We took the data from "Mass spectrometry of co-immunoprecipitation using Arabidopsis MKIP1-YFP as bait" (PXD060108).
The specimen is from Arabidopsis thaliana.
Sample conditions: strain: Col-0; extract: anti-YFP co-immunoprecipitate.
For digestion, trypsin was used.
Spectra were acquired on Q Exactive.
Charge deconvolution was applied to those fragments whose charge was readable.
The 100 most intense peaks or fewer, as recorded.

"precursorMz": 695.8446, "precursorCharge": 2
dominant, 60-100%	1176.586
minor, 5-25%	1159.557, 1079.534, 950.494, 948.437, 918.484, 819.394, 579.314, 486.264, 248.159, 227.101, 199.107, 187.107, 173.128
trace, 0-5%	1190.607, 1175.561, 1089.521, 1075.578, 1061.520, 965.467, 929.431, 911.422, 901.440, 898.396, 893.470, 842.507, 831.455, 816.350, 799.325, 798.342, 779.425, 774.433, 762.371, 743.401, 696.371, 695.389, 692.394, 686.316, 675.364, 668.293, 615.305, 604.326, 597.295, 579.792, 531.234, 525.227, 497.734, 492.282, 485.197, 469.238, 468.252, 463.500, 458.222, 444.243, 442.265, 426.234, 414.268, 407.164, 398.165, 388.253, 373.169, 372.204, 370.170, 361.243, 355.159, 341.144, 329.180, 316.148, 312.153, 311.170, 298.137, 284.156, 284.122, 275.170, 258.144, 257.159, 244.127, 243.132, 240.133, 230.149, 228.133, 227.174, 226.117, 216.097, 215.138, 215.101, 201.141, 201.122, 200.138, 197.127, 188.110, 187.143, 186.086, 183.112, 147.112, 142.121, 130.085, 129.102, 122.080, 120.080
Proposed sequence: DVPEGNSLSMITK (confidence 99%)
Modifications: none | Calculated monoisotopic mass: 1389.6810 Da | Precursor error: -4.6 ppm | Matched intensity: 66% | Bond coverage: 11 of 12 | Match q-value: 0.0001 | Stretches of unproven order: D1-V2
Explained peaks: 1176.59 -> y11 | 950.49 -> y9 | 187.11 -> a2 | 1079.53 -> y10 | 199.11 -> internal-PE-CO | 227.10 -> internal-PE | 173.13 -> internal-SL-CO | 248.16 -> y2 | 1159.56 -> y11-NH3 | 579.31 -> y5 | 675.36 -> y6-NH3 | 201.12 -> internal-SL | 1061.52 -> y10-H2O | 779.43 -> y7 | 398.17 -> internal-PEGN | 147.11 -> y1 | 284.12 -> internal-PEG | 215.14 -> internal-IT | 361.24 -> y3 | 579.79 -> y11-H2O^2 | 129.10 -> y1-H2O | 130.09 -> y1-NH3 | 215.10 -> b2 | 230.15 -> y2-H2O | 692.39 -> y6 | 893.47 -> y8 | 197.13 -> internal-VP | 492.28 -> y4 | 284.16 -> a3 | 187.14 -> internal-IT-CO | 312.15 -> b3 | 183.11 -> internal-SL-H2O | 188.11 -> a2 isotope | 485.20 -> internal-PEGNS